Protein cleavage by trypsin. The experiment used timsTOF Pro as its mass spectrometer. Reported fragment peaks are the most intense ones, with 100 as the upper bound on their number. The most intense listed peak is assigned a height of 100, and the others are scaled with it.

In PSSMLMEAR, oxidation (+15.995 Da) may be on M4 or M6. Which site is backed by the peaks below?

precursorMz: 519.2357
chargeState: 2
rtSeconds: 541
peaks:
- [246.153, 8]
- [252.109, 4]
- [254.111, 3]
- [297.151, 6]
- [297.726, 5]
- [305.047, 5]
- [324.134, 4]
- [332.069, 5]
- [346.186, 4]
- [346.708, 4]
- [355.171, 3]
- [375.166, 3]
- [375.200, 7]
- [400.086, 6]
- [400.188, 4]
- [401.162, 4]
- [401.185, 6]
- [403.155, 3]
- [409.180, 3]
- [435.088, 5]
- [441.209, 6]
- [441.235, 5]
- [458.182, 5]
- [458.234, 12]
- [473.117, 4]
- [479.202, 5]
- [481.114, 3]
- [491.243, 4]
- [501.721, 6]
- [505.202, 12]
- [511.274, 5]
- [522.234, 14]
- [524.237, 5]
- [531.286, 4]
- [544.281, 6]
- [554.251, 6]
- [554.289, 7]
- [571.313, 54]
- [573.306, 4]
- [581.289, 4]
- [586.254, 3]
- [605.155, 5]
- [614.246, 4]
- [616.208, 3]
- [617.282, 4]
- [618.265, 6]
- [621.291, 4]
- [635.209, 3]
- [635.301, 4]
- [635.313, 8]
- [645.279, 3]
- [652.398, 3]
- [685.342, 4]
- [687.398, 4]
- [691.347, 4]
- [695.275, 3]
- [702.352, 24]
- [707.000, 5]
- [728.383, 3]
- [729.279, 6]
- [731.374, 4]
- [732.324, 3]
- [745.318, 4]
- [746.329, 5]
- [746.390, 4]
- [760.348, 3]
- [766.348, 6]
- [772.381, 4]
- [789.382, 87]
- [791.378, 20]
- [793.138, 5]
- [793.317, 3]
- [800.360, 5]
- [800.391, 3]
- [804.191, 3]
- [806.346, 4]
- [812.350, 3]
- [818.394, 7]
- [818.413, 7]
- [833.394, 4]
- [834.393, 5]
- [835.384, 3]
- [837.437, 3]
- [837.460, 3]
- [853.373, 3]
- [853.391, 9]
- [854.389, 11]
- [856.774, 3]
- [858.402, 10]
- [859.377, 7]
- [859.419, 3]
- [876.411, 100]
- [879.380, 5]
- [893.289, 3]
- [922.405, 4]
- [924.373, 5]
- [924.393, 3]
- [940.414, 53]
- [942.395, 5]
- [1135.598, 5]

Judged by b4 at 403.155, y4 at 522.234 and y5 at 635.313, the fit is to M6 and not to M4. With the modification at M6, the peptide reads PSSMLM(+15.99)EAR.

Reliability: firm
Annotation: 246.153 -> y2, 375.200 -> y3, 522.234 -> y4, 635.313 -> y5, 766.348 -> y6, 853.391 -> y7, 940.414 -> y8, 403.155 -> b4, 458.234 -> y4-64, 505.202 -> y4-17, 571.313 -> y5-64, 702.352 -> y6-64, 375.166 -> y6-17^2, 789.382 -> y7-64, 835.384 -> y7-18, 922.405 -> y8-18, 254.111 -> b3-18, 645.279 -> b6-18